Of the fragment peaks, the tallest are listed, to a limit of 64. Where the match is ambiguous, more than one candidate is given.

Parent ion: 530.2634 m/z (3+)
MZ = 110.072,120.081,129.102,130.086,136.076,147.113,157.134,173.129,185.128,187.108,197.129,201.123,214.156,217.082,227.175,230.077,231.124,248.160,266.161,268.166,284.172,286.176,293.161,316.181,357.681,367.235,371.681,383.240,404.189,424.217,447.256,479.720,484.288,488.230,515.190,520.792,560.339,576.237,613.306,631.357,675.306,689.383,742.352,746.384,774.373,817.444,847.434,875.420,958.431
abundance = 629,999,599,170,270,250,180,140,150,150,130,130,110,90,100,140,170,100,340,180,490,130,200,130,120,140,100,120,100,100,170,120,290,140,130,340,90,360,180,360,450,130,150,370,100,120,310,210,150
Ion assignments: 147.113 [y1 +K]; 284.172 [y2 +H]; 383.240 [y3 +V]; 484.288 [y4 +T]; 631.357 [y5 +F]; 316.181 [y5^2]; 746.384 [y6 +D]; 847.434 [y7 +T]; 424.217 [y7^2]; 266.161 [b2 +KH]; 613.306 [b5 +EAF]; 742.352 [b6 +E]; 371.681 [b6^2]; 958.431 [b8 +TD]; 479.720 [b8^2]; 129.102 [y1-H2O]; 130.086 [y1-NH3]; 173.129 [internal-TV-CO]; 201.123 [internal-TV]; 217.082 [internal-TD]; 110.072 [imm(H)]; 120.081 [imm(F)]
Possible peptides:
  KHEAFETDFTVHK (very high, 99%)
Theoretical neutral mass: 1587.7682 Da
Explained intensity: 57%
Backbone bonds with an ion: 9 of 12

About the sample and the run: Sample source (organism): Mus musculus. Experimental condition: material: brain. Protease: trypsin. Recorded on Q Exactive.